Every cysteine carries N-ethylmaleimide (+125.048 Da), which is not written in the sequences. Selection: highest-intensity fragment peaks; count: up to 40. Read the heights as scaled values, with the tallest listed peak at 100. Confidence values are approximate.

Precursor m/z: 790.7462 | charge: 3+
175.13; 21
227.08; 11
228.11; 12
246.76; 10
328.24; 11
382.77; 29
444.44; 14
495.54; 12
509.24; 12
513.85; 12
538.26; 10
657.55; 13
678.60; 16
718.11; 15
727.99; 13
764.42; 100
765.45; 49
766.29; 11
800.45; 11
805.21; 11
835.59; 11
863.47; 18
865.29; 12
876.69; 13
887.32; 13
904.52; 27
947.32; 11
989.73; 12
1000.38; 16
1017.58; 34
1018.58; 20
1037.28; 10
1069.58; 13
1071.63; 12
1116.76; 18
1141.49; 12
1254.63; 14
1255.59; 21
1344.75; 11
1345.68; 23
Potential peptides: no reliable match

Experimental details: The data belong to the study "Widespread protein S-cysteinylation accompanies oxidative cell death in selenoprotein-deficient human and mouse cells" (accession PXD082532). Species in the dataset: Homo sapiens and Mus musculus. The sample: extract: in-gel tryptic digest. Peptides were produced with trypsin as the protease. How were the spectra acquired? On Orbitrap Fusion Lumos, using HCD. Fragment m/z values are accurate only to about 0.5.